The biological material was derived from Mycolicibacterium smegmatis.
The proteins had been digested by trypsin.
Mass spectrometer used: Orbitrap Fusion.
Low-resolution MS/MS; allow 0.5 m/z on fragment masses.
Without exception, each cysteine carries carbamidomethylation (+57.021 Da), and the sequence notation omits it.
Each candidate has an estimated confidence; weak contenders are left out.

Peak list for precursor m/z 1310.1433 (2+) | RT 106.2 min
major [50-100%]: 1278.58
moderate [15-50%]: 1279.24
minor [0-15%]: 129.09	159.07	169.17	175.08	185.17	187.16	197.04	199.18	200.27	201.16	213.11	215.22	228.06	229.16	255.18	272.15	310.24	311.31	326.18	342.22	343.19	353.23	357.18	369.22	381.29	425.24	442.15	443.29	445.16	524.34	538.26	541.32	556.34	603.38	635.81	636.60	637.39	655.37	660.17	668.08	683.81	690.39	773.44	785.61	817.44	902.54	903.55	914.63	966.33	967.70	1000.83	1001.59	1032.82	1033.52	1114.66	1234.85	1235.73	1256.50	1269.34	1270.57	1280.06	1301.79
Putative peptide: LTILDVMAEAIDRPDEM[Oxidation]SPYAPR [favoured]; alternatively LTILDVM[Oxidation]AEAIDRPDEMSPYAPR [outside chance]
Same sequence; the site is what is uncertain.
Source protein: Polyribonucleotide nucleotidyltransferase (pnp, A0QVQ5)
Protein positions: 571-593
Measured neutral mass: 2618.272 Da
Matched peaks for the leading candidate: 175.08 is y1 | 187.16 is a2 | 197.04 is b2-18 | 255.18 is y2-17 | 272.15 is y2 | 310.24 is b3-18 | 326.18 is y3-17 | 343.19 is y3 | 538.26 is b5-18 | 556.34 is b5 | 603.38 is y5 | 655.37 is b6 | 668.08 is y11^2+ | 690.39 is y6 | 817.44 is y14^2+ | 1000.83 is b18-17^2+